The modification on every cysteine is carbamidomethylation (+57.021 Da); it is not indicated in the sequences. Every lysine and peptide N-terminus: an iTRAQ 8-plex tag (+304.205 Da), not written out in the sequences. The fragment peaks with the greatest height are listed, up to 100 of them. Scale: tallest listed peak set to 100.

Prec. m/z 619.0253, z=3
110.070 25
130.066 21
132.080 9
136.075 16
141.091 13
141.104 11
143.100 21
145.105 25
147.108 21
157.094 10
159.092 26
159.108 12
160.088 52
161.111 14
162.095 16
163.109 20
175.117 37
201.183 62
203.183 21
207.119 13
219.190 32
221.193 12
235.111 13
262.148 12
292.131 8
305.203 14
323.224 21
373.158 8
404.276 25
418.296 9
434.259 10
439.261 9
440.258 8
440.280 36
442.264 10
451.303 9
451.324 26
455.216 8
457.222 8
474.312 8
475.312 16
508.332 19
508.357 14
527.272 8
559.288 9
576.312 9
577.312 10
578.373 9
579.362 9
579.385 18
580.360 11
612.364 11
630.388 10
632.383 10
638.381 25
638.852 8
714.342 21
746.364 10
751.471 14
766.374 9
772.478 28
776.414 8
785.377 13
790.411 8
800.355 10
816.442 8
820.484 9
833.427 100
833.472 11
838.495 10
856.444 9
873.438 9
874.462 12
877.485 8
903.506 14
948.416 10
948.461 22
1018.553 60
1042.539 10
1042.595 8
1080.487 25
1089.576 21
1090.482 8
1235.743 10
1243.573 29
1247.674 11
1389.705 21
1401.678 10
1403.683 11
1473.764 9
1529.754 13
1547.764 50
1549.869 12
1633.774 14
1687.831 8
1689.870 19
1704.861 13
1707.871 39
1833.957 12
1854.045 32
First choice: VAYISFGPHAGK 0.90
Mods: only the fixed ones
Monoisotopic mass: 1854.0613 Da
Precursor mass error: -3.9 ppm
Order not shown by the fragments: F6-G7, P8-H9
Labelled peaks: imm. H = 110.070 | imm. Y = 136.075 | b1 = 404.276 | y1 = 451.324 | b2 = 475.312 | y2 = 508.332 | y3 = 579.385 | b3 = 638.381 | b9 2+ = 638.852 | b4 = 751.471 | b5-H2O = 820.484 | b5 = 838.495 | b7 = 1042.595

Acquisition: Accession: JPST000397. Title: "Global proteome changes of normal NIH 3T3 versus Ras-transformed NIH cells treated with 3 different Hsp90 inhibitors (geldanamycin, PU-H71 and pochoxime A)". Source organism: Mus musculus. Proteolytic enzyme: trypsin. Acquired on TripleTOF 5600.